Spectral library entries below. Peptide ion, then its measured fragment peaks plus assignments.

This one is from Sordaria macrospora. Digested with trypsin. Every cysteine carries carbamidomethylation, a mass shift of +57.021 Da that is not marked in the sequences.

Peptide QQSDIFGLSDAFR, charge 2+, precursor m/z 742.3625
120.080 -> I=0.02 "F immonium"
126.450 -> I=0.01
126.464 -> I=0.01
126.475 -> I=0.01
128.082 -> I=0.05
129.065 -> I=0.05
129.102 -> I=0.02
146.092 -> I=0.09
173.129 -> I=0.03 "internal-LS-CO"
175.119 -> I=0.09 "y1"
201.124 -> I=0.03 "internal-LS"
205.118 -> I=0.01
211.119 -> I=0.06
212.102 -> I=0.04
222.085 -> I=0.01
223.070 -> I=0.01
227.174 -> I=0.03
239.114 -> I=0.11 "b2-H2O"
240.098 -> I=0.36 "b2-NH3"
257.124 -> I=0.06 "b2"
270.143 -> I=0.01
299.061 -> I=0.02
305.162 -> I=0.02 "y2-NH3"
309.119 -> I=0.01
316.151 -> I=0.02 "internal-SDI"
322.187 -> I=0.01 "y2"
326.146 -> I=0.03 "b3-H2O"
327.128 -> I=0.06 "b3-NH3"
378.141 -> I=0.02
393.224 -> I=0.26 "y3"
396.150 -> I=0.03
407.118 -> I=0.01
424.146 -> I=0.19
425.131 -> I=0.04
441.172 -> I=0.17 "b4-H2O"
442.157 -> I=0.41 "b4-NH3"
491.222 -> I=0.01 "y4-NH3"
508.252 -> I=0.04 "y4"
509.235 -> I=0.02
510.220 -> I=0.02
527.247 -> I=0.08
554.255 -> I=0.07 "b5-H2O"
555.242 -> I=0.08 "b5-NH3"
595.280 -> I=0.20 "y5"
701.325 -> I=0.02 "b6-H2O"
702.310 -> I=0.01 "b6-NH3"
708.366 -> I=0.08 "y6"
724.352 -> I=0.03
724.840 -> I=0.03
733.355 -> I=0.26 "p-H2O^2"
748.361 -> I=0.01 "y7-NH3"
758.349 -> I=0.02 "b7-H2O"
759.323 -> I=0.01 "b7-NH3"
765.389 -> I=0.72 "y7"
779.435 -> I=0.02
894.446 -> I=0.02 "y8-H2O"
912.456 -> I=1.00 "y8"
922.446 -> I=0.01
1025.535 -> I=0.30 "y9"
1073.482 -> I=0.04 "b10-H2O"
1140.572 -> I=0.17 "y10"
1158.600 -> I=0.03
1209.630 -> I=0.02
1227.600 -> I=0.53 "y11"
P(correct): 99%